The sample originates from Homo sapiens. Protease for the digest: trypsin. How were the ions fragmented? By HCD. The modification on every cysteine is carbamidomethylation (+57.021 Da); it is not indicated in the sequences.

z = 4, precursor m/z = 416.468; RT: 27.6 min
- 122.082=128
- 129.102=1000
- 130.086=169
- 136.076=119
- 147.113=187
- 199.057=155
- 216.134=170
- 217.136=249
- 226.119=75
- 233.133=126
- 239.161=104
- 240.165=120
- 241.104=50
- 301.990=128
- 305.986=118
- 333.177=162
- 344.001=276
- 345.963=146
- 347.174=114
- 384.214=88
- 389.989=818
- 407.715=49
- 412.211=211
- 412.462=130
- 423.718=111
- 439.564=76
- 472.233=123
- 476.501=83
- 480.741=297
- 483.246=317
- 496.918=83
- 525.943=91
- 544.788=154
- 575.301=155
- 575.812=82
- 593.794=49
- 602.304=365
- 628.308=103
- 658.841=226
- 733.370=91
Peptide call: SKMIDKNLREDGEK
Posterior probability: 0.99
Competing matches: none in contention
Mods: none; Formula: C68H119N21O25S; Calculated monoisotopic mass: 1661.8407 Da; Share of listed intensity explained: 54%; Bond coverage: 9 of 13; Organism: Homo sapiens; Precursor neutral mass: 1661.843 Da; Order not fixed by the main ion series: L8-D11, G12-E13
Identified fragments: 129.102 [y1-H2O]; 130.086 [y1-NH3]; 147.113 [y1]; 216.134 [b2]; 333.177 [y3]; 347.174 [b3]; 412.211 [precursor-NH3^4+]; 412.462 [precursor-NH3^4+ M+1]; 423.718 [y7^2+]; 439.564 [y11^3+]; 472.233 [y8-NH3^2+]; 480.741 [y8^2+]; 483.246 [y12^3+]; 525.943 [y13^3+]; 544.788 [y9^2+]; 593.794 [y10-NH3^2+]; 602.304 [y10^2+]; 658.841 [y11^2+]